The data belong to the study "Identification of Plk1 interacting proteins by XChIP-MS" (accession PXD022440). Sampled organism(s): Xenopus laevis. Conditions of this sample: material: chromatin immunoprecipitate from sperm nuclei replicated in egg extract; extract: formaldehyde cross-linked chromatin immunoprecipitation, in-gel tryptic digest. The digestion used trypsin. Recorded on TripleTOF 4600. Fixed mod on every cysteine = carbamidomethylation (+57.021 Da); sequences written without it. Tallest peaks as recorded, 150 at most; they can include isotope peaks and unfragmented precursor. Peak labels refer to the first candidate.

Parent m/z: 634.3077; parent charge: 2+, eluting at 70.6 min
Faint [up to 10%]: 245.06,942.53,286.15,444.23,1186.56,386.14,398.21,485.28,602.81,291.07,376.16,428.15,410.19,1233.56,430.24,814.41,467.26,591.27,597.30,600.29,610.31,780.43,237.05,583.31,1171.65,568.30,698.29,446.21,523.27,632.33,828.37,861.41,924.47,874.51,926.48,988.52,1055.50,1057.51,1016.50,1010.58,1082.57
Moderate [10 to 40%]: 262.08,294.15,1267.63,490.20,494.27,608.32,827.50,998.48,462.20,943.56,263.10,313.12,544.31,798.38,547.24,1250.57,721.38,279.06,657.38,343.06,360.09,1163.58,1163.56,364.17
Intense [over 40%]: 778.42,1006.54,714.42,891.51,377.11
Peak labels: 294.15 y2 | 494.27 y4 | 608.32 y5 | 721.38 y6 | 778.42 y7 | 891.51 y8 | 1006.54 y9 | 262.08 b2 | 377.11 b3 | 490.20 b4 | 544.31 y5-CH4SO | 714.42 y7-CH4SO | 827.50 y8-CH4SO | 942.53 y9-CH4SO | 988.52 y9-H2O | 245.06 b2-NH3 | 313.12 b3-CH4SO | 360.09 b3-NH3 | 1057.51 b10-CH4SO | 462.20 a4
Putative IDs: {"NM[Oxidation]DIGLNSIM[Oxidation]K": 0.99}
Mods: oxidation on M2 and oxidation on M10
Elemental formula: C51H90N14O19S2
Theoretical neutral mass: 1266.5948 Da
Share of listed intensity explained: 55%
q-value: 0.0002
Species: Xenopus laevis
Stretches of unproven order: N1-M2, S8-I9, M10-K11